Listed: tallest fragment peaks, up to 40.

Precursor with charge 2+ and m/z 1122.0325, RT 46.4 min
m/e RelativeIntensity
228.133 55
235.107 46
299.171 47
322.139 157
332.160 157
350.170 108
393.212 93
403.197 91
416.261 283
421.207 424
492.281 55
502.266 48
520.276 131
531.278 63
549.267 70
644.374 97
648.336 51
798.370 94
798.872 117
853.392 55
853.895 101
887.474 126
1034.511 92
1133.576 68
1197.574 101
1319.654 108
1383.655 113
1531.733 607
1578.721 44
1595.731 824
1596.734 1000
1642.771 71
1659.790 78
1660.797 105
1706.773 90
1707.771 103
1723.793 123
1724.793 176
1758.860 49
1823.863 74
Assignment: VSYAVQPDWYM[+15.9949]GWLDGALR
Posterior probability: 0.99
Elemental formula: C104H147N25O29S
Monoisotopic mass: 2242.0517 Da
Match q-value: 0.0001
From protein: Cytochrome bc1 complex cytochrome b subunit (qcrB, A0A0D8FWC6)
Position in protein: 293-311
Species: Ferrimicrobium acidiphilum
Observed mass: 2242.050 Da
Residues the ladder does not order: V1-Y3, P7-D8, G12-W13, L14-D15, G16-R19
Fragment annotation: 1596.73 = y13+i | 1595.73 = y13 | 1531.73 = y13-CH4SO | 421.21 = b4 | 416.26 = y4 | 1724.79 = y14+i | 332.16 = b3-H2O | 322.14 = int SYA | 520.28 = b5 | 887.47 = y8 | 1723.79 = y14 | 798.87 = y13²⁺+i | 1383.66 = y11 | 350.17 = b3 | 1319.65 = y11-CH4SO | 1660.80 = y14-CH4SO+i | 1707.77 = y14-NH3+i | 853.90 = y14-H2O²⁺+i | 1197.57 = y10 | 644.37 = y6 | 798.37 = y13²⁺ | 393.21 = a4 | 1034.51 = y9 | 403.20 = b4-H2O | 1706.77 = y14-NH3 | 1659.79 = y14-CH4SO | 1133.58 = y10-CH4SO | 492.28 = a5 | 853.39 = y14-H2O²⁺ | 228.13 = int VQ | 648.34 = b6 | 1758.86 = y15-CH4SO | 502.27 = b5-H2O | 299.17 = int AVQ | 235.11 = int YA

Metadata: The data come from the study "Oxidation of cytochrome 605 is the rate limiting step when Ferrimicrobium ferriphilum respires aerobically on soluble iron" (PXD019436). The sample originates from Ferrimicrobium acidiphilum DSM 19497. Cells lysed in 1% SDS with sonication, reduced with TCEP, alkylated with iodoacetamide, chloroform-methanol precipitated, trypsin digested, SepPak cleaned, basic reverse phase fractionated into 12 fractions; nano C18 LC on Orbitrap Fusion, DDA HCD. Recorded for this sample: strain: DSM 19497; material: cells. Enzyme: trypsin. Mass spectrometer: Orbitrap Fusion. Fragmentation method: HCD.